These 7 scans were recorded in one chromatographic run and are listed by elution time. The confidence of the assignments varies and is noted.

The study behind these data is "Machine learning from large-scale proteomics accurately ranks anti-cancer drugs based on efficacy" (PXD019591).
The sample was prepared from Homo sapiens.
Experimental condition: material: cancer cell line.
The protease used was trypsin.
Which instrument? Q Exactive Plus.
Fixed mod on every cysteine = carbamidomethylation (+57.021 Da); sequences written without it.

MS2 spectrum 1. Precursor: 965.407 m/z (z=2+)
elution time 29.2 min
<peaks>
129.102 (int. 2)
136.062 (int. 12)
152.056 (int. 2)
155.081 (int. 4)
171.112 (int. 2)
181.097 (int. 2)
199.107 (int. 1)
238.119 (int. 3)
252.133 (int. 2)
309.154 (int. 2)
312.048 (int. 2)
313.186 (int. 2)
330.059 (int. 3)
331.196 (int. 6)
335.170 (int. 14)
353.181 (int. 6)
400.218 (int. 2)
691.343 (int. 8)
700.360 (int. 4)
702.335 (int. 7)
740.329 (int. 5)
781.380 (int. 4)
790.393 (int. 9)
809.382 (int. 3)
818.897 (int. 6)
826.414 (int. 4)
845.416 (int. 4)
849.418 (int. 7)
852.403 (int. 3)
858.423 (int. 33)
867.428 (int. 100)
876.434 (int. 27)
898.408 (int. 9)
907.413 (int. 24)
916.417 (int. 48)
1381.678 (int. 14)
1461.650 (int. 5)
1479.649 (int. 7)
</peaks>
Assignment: PGPTPSGTNVGS[Phospho]SGRS[Phospho]PSK, weak; PGPTPSGTNVGSS[Phospho]GRS[Phospho]PSK, very weak; PGPTPS[Phospho]GTNVGSSGRS[Phospho]PSK, very weak
The fragments leave the site open.
Ion assignments, assuming the first: p-H3PO4 2+ 916.42, b4-H2O 335.17, y15-H3PO4 1479.65, b4 353.18, y3 331.20, y15-H3PO4 2+ 740.33, b2 155.08, y7-H3PO4 700.36, a9 781.38, b9 809.38, y3-H2O 313.19, y4-H3PO4 400.22, b3 252.13, y1-H2O 129.10

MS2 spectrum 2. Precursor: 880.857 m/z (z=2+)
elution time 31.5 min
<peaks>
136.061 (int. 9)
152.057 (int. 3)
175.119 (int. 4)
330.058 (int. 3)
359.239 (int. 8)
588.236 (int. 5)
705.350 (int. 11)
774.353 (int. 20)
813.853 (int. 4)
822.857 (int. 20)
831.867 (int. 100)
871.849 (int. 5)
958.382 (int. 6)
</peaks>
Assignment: DSGRGDS[Phospho]VSDSGSDALR, weak; DSGRGDSVS[Phospho]DSGSDALR, weak
The fragments leave the site open.
Protein: Programmed cell death protein 4 (PDCD4, Q53EL6)
Protein's organism: Homo sapiens
Ion assignments, assuming the first: p-H3PO4 2+ 831.87, y16-H3PO4 2+ 774.35, y7 705.35, y3 359.24, b10-H3PO4 958.38, b6 588.24, p-H2O 2+ 871.85, y1 175.12

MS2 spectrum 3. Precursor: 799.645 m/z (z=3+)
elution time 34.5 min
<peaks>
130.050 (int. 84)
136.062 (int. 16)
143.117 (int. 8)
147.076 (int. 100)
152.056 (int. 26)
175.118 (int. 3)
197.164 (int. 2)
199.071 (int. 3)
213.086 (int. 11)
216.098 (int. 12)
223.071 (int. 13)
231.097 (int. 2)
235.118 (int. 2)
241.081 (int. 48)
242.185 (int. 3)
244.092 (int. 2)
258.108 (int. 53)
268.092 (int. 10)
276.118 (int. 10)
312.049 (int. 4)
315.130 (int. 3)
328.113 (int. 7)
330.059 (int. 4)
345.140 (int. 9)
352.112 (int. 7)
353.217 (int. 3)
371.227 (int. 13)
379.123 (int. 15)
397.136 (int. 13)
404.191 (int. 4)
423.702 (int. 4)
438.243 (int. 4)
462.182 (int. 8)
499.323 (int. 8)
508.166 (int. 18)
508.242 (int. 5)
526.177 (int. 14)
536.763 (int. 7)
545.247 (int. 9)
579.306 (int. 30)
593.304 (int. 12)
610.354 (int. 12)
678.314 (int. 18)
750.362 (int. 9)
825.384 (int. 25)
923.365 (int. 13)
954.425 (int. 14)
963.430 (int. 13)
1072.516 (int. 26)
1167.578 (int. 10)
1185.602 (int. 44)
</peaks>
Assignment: KLEKEEEEGISQES[Phospho]S[Phospho]EEEQ, weak; KLEKEEEEGIS[Phospho]QESS[Phospho]EEEQ, very weak; KLEKEEEEGIS[Phospho]QES[Phospho]SEEEQ, very weak
The fragments leave the site open.
Protein: High mobility group protein HMG-I/HMG-Y (HMGA1, P17096)
Protein's organism: Homo sapiens
Ion assignments, assuming the first: y1 147.08, y1-NH3 130.05, y2-H2O 258.11, b10 1185.60, b9 1072.52, b3 371.23, b15-H2O 2+ 923.37, b10 2+ 593.30, internal SQ 216.10, b5-H2O 610.35, y2 276.12, b10-H2O 1167.58, internal SQE 345.14, b4 499.32, b9 2+ 536.76, b8 2+ 508.24, b2 242.19, b3-H2O 353.22

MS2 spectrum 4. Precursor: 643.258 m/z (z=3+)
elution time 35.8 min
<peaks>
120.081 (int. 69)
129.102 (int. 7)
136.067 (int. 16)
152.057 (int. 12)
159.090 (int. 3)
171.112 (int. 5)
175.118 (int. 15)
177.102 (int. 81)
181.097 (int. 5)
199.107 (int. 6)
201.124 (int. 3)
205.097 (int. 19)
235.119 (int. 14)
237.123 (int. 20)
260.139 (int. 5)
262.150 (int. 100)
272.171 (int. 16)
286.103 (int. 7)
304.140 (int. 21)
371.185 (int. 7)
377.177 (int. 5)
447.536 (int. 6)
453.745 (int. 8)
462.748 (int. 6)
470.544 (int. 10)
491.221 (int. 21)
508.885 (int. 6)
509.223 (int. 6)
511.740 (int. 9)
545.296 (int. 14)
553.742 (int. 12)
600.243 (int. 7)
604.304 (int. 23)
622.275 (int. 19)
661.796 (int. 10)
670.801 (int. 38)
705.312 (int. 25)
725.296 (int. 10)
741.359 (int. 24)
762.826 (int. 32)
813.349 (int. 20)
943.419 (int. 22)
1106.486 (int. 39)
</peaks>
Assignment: GFTDS[Phospho]PHYSDHLNDSR, very strong
Protein: Transcription factor 12 (TCF12, Q99081)
Protein's organism: Homo sapiens
Ion assignments: y2 262.15, a2 177.10, immonium F 120.08, y9 1106.49, y11 2+ 670.80, y13-H3PO4 2+ 762.83, y12-H3PO4 2+ 705.31, y6 741.36, y5 604.30, y8 943.42, y4 491.22, y14-H3PO4 2+ 813.35, y10 2+ 622.28, b2 205.10, y1 175.12, internal PH 235.12, y9 2+ 553.74, y11-H2O 2+ 661.80, internal PHYSD 600.24, y6 2+ 371.19, y3 377.18

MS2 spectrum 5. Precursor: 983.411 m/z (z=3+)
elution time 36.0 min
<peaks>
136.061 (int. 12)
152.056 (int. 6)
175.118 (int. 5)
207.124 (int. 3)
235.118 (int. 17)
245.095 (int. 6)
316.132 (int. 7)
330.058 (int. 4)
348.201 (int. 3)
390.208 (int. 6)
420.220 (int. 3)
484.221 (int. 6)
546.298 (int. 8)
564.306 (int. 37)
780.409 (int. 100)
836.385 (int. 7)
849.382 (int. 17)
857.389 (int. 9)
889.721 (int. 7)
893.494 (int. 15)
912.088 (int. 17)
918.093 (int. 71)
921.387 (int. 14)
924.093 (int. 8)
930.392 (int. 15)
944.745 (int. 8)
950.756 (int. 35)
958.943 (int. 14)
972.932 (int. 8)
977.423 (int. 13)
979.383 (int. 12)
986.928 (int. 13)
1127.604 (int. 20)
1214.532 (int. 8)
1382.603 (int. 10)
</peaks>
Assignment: LS[Phospho]PERS[Phospho]SDSESNENEPHLPHGVSQR, weak; LS[Phospho]PERSS[Phospho]DSESNENEPHLPHGVSQR, very weak; LSPERS[Phospho]S[Phospho]DSESNENEPHLPHGVSQR, very weak
The fragments leave the site open.
Protein: Zinc phosphodiesterase ELAC protein 2 (ELAC2, Q9BQ52)
Protein's organism: Homo sapiens
Ion assignments, assuming the first: y7 780.41, y10 2+ 564.31, p-H3PO4 3+ 950.76, y10 1127.60, internal PH 235.12, y8 893.49, y17 2+ 958.94, b17-H3PO4 2+ 979.38, y5 546.30, y3 390.21, y1 175.12, internal PH-CO 207.12, internal PHL 348.20

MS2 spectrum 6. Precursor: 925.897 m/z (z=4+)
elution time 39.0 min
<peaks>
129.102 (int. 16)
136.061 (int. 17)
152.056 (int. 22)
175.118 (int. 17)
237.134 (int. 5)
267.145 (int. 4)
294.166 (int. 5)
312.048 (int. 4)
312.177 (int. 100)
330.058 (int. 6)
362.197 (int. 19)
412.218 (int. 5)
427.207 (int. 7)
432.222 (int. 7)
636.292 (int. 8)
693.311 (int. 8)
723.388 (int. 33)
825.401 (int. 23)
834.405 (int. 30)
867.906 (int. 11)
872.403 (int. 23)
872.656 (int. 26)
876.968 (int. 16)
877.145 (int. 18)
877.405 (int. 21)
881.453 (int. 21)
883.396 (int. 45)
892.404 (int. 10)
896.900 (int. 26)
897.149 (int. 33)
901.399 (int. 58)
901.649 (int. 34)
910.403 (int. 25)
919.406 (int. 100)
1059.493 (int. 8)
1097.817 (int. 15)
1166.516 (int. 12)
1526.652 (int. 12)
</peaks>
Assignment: KS[Phospho]SFNVSDVARPEAAGS[Phospho]PPEEGGCTEGTPAKDHR, very weak; KSS[Phospho]FNVSDVARPEAAGS[Phospho]PPEEGGCTEGTPAKDHR, very weak; KSSFNVS[Phospho]DVARPEAAGS[Phospho]PPEEGGCTEGTPAKDHR, very weak
The fragments leave the site open.
Protein: Rho GTPase-activating protein 45 (ARHGAP45, Q92619)
Protein's organism: Homo sapiens
Ion assignments, assuming the first: y17 2+ 919.41, y2 312.18, p-H3PO4 4+ 901.40, b17-H3PO4 2+ 883.40, p-H3PO4 4+ isotope 901.65, y6 723.39, y17-H2O 2+ 910.40, y8 881.45, y6 2+ 362.20, y1 175.12, b23-H3PO4 2+ 1166.52, y13 2+ 693.31, b11 2+ 636.29, y3 427.21, b4-H3PO4 432.22, internal PAKD 412.22, y2-H2O 294.17

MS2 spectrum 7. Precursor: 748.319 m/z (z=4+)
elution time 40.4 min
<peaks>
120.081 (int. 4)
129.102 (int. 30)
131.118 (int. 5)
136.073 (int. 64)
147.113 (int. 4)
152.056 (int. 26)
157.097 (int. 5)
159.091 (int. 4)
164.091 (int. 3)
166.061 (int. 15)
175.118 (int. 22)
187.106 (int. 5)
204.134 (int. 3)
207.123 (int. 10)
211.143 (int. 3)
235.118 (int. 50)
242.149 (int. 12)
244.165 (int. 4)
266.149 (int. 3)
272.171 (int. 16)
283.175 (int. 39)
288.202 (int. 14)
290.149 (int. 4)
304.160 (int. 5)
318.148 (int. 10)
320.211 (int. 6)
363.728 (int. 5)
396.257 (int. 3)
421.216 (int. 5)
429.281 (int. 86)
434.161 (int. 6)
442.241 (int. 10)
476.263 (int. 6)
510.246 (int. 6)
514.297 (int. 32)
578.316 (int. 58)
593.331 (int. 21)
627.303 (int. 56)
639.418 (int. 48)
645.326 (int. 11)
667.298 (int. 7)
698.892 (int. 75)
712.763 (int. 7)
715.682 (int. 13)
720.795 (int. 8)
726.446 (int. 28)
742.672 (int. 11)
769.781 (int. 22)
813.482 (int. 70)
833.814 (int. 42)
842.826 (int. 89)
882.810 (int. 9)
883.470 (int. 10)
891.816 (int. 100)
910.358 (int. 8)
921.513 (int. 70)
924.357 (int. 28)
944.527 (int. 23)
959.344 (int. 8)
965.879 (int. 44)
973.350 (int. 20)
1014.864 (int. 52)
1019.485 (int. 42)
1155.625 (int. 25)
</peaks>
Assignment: GRLDS[Phospho]SEMDHSENEDYTMSSPLPGKK, weak; GRLDSS[Phospho]EMDHSENEDYTMSSPLPGKK, very weak; GRLDSSEMDHS[Phospho]ENEDYTMSSPLPGKK, very weak
The fragments leave the site open.
Protein: Sister chromatid cohesion protein PDS5 homolog B (PDS5B, Q9NTI5)
Protein's organism: Homo sapiens
Ion assignments, assuming the first: b15 2+ 891.82, b15-H3PO4 2+ 842.83, y4 429.28, y8 813.48, b17-H2O 2+ 1014.86, y6 639.42, internal PGK 283.18, y1-H2O 129.10, b16-H3PO4 2+ 924.36, y7 726.45, y9 944.53, b13 2+ 769.78, b16 2+ 973.35, b4 442.24, b15-H2O 2+ 882.81, b13-H3PO4 2+ 720.80, b12 2+ 712.76, y6 2+ 320.21, y7 2+ 363.73, y1 147.11, internal LPGK 396.26, internal PL 211.14